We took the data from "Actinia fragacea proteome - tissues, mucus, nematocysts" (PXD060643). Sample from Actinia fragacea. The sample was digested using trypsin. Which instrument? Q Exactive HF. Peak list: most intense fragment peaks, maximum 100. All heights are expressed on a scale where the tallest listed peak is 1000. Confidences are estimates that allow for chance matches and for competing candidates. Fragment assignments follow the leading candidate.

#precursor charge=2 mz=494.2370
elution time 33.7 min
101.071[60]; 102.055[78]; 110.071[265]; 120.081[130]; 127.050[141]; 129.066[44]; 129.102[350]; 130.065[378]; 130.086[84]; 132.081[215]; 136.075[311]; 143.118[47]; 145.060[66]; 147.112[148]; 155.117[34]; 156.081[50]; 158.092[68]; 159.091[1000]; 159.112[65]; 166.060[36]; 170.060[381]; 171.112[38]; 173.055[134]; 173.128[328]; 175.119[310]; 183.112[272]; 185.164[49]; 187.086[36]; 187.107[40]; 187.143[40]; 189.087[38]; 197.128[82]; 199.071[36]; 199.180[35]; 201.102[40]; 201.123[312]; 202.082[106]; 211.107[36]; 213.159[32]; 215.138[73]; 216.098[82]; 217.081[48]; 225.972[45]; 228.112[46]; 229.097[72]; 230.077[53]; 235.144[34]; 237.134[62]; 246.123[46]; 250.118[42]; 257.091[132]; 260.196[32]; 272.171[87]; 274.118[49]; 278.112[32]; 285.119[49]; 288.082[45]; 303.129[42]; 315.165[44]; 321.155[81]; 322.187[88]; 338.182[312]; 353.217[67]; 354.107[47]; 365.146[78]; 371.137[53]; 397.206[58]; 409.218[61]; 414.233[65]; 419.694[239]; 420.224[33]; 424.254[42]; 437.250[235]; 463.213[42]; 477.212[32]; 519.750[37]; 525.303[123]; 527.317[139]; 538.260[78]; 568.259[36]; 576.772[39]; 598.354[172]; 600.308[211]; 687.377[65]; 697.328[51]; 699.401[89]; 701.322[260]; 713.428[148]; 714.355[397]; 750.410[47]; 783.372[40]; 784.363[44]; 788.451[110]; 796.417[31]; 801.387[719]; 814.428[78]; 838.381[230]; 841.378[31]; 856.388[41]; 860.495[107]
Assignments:
* 136.075 = imm Y
* 158.092 = y1-NH3
* 159.091 = imm W
* 175.119 = y1
* 246.123 = a2
* 274.118 = b2
* 321.155 = y2-NH3
* 338.182 = y2
* 365.146 = int SNY
* 371.137 = b3-NH3
* 420.224 = y3-NH3
* 437.250 = y3
* 600.308 = y4
* 697.328 = y5-NH3
* 714.355 = y5
* 783.372 = y6-H2O
* 784.363 = y6-NH3
* 801.387 = y6
First choice: WSNYVYR
Probability correct: 0.99
Modifications: none; Formula: C47H62N12O12; Mass error: -1.6 ppm; Intensity explained: 34%; Bond coverage: 6 of 6; Measured neutral mass: 986.459 Da; Specificity: one end was not made by the enzyme; Residues the ladder does not order: none